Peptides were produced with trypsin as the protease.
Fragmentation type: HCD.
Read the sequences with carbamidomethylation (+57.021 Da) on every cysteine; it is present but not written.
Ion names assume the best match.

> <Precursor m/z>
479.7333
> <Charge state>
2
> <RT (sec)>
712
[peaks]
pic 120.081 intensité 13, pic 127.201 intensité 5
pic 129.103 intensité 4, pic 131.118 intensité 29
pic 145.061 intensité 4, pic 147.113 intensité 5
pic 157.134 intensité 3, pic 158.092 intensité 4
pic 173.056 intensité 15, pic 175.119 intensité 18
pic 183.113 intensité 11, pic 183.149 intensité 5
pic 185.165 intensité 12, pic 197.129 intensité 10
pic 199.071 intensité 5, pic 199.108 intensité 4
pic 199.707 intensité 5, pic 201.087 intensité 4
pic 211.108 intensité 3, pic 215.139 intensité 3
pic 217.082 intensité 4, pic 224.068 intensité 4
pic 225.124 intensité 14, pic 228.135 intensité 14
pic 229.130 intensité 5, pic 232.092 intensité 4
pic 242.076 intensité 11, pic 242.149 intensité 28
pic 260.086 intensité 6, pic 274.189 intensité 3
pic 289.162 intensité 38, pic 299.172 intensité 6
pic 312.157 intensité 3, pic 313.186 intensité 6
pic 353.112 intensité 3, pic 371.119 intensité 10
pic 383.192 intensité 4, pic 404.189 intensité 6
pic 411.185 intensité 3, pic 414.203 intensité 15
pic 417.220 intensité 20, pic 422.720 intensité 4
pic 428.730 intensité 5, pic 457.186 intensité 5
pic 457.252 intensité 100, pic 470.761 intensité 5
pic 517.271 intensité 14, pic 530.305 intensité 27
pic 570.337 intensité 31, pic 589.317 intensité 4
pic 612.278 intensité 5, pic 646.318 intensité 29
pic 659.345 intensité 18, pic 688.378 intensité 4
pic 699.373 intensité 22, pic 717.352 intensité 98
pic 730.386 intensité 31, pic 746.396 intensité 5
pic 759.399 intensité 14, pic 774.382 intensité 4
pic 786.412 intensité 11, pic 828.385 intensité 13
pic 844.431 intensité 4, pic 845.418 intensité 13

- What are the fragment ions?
  175.119 (y1 +R), 457.252 (y4 +PNA), 229.130 (y4++), 570.337 (y5 +L), 699.373 (y6 +E), 786.412 (y7 +S), 173.056 (b2 +DG), 260.086 (b3 +S), 158.092 (y1-NH3), 242.076 (b3-H2O), 371.119 (b4-H2O), 145.061 (a2), 232.092 (a3)

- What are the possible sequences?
  DGSELPNAR
Match confidence: almost certain, 98%
Competing matches: n/a
Apparently also in the isolation window: LNAELANGR, 2+, precursor 479.26. Ions: 228.135 (b2), 299.172 (b3), 417.220 (y4), 530.305 (y5), 659.345 (y6), 730.386 (y7), 844.431 (y8)